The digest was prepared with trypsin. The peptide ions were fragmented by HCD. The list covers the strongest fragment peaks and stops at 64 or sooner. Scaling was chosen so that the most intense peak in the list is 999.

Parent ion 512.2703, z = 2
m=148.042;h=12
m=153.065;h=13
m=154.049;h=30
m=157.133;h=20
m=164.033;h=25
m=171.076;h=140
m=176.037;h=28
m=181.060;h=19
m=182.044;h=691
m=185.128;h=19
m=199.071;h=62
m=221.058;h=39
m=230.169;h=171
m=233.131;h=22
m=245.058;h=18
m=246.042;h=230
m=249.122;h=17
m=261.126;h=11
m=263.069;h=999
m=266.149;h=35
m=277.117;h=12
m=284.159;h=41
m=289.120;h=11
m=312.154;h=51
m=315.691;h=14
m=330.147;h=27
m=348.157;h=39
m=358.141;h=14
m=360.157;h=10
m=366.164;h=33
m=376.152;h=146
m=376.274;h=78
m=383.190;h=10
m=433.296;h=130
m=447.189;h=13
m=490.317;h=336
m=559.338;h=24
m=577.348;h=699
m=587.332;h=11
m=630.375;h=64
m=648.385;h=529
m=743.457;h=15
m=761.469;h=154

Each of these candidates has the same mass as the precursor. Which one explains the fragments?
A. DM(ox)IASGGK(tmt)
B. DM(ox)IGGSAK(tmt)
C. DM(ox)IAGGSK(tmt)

A - DM(ox)IASGGK(tmt). Count the b and y ions that match: 9 for A, 5 for B and 7 for C.

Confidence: 0.99
Annotated peaks:
376.274: y1
433.296: y2
490.317: y3
577.348: y4
648.385: y5
761.469: y6
263.069: b2
376.152: b3
447.189: b4
559.338: y4-H2O
630.375: y5-H2O
315.691: y5-H2O(2+)
743.457: y6-H2O
199.071: b2-CH4SO
245.058: b2-H2O
312.154: b3-CH4SO
358.141: b3-H2O
383.190: b4-CH4SO
348.157: a3
157.133: IA-CO internal
185.128: IA internal
233.131: M(ox)I-CO internal
261.126: M(ox)I internal
230.169: intact tag